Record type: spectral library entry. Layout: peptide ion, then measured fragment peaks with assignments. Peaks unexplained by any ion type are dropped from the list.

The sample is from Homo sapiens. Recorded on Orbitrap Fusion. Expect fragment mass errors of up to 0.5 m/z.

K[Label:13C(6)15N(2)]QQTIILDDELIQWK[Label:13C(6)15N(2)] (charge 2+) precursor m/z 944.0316
155.1	223	y(1)
159.0	525	imm. W
247.1	478	b(2)-H2O
265.1	402	b(2)
323.2	172	y(2)-H2O
324.1	212	y(2)-NH3
341.2	999	y(2)
375.2	171	b(3)-H2O
393.2	259	b(3)
451.2	495	y(3)-H2O
452.2	625	y(3)-NH3
453.2	172	y(3)-NH3 iso1
469.3	532	y(3)
579.4	152	a(5)
582.3	308	y(4)
583.2	156	y(4) iso1
589.3	307	b(5)-H2O
607.3	303	b(5)
695.5	221	y(5)
702.4	150	b(6)-H2O
720.4	313	b(6)
721.4	168	b(6) iso1
824.4	209	y(6)
939.5	189	y(7)
1054.5	331	y(8)
1055.4	236	y(8) iso1
1167.5	492	y(9)
1168.5	449	y(9) iso1
1192.6	290	b(10)
1193.5	265	b(10) iso1
1280.6	523	y(10)
1281.6	510	y(10) iso1
1305.6	301	b(11)
1306.6	290	b(11) iso1
1393.7	209	y(11)
1418.7	193	b(12)
1494.7	212	y(12)
1495.7	182	y(12) iso1
1622.7	152	y(13)
1623.8	163	y(13) iso1
Match probability: 99%

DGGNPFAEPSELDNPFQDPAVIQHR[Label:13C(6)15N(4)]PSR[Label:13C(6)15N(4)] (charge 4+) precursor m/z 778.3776
173.1	56	b(2)
230.1	68	b(3)
316.1	321	a(4)
369.1	52	y(3)
590.9	999	y(10)++
712.6	218	y(12)++
786.0	192	y(13)++
788.3	61	b(8)
800.4	300	y(6)
801.4	102	y(6) iso1
825.5	144	y(14)-H2O++
834.6	474	y(14)++
891.7	89	y(15)++
949.0	65	y(16)++
954.5	68	b(10)-H2O
996.5	149	y(17)-H2O++
1180.6	74	y(10)
Match probability: 99%

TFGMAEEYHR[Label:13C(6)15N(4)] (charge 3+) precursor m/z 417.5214
120.1	870	imm. F
136.0	106	imm. Y
167.1	100	y(1)-H2O
185.1	493	y(1)
221.1	999	a(2)
231.1	99	b(2)-H2O
249.1	79	b(2)
304.1	149	y(2)-H2O
322.2	145	y(2)
363.2	66	y(5)-H2O++
407.7	73	y(6)++
485.2	295	y(3)
486.2	78	y(3) iso1
596.2	85	y(4)-H2O
614.3	344	y(4)
615.3	86	y(4) iso1
725.3	66	y(5)-H2O
743.2	276	y(5)
744.2	101	y(5) iso1
796.4	75	y(6)-H2O
814.3	471	y(6)
815.4	193	y(6) iso1
Match probability: 99%

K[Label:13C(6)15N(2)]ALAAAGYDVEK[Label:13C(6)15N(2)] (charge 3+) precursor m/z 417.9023
136.1	999	imm. Y
155.1	288	y(1)
161.1	180	b(3)++
190.2	81	b(2)-H2O
266.2	370	y(2)-H2O
284.2	290	y(2)
303.2	172	b(3)-H2O
321.2	112	b(3)
364.3	85	a(4)
374.3	107	b(4)-H2O
383.3	193	y(3)
384.2	52	y(3) iso1
392.3	351	b(4)
393.3	92	b(4) iso1
435.3	139	b(9)++ or a(5)
445.3	51	b(5)-H2O
463.3	534	b(5)
464.3	134	b(5) iso1
498.3	301	y(4)
499.3	74	y(4) iso1
534.4	65	b(6)
591.3	68	b(7)
661.4	88	y(5)
718.4	231	y(6)
719.3	66	y(6) iso1
Match probability: 99%

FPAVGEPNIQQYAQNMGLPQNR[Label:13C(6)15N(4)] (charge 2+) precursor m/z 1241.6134
185.2	135	y(1)
217.1	120	a(2)
245.1	268	b(2)
298.2	100	b(3)-H2O
299.2	92	y(2)
316.2	334	b(3)
387.2	184	a(4)
415.4	87	b(4)
427.3	92	y(3)
454.3	272	b(5)-H2O
455.2	82	b(5)-H2O iso1
472.3	106	b(5)
506.3	115	y(4)-H2O
524.3	999	y(4)
525.3	142	y(4) iso1
573.3	168	a(6)
601.3	181	b(6)
602.2	78	b(6) iso1
637.4	140	y(5)
694.4	262	y(6)
695.4	87	y(6) iso1
825.5	165	y(7)
826.4	84	y(7) iso1
925.6	82	b(9)
939.5	237	y(8)
940.4	129	y(8) iso1
941.7	116	y(16)++
1050.5	85	y(9)-NH3
1067.6	228	y(9)
1068.6	123	y(9) iso1
1138.6	326	y(10)
1139.6	174	y(10) iso1
1301.6	333	y(11)
1302.6	201	y(11) iso1
1429.7	265	y(12)
1430.7	163	y(12) iso1
1540.8	95	y(13)-NH3
1541.6	81	y(13)-NH3 iso1
1557.8	308	y(13)
1558.8	323	y(13) iso1
1670.8	90	y(14)
1671.8	102	y(14) iso1
1881.8	438	y(16)
1882.8	474	y(16) iso1
Match probability: 99%

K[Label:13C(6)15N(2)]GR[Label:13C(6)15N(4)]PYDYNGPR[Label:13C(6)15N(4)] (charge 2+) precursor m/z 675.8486
167.1	87	y(1)-H2O
185.1	192	y(1)
264.1	98	y(2)-H2O
321.1	106	y(3)-H2O
360.2	198	b(3)
616.3	392	y(5)
617.2	114	y(5) iso1
666.5	999	precursor-H2O++
713.3	84	y(6)-H2O
735.4	361	b(6)
736.4	129	b(6) iso1
991.4	500	y(8)
992.4	167	y(8) iso1
1012.5	84	b(8)
1069.4	90	b(9)
Match probability: 99%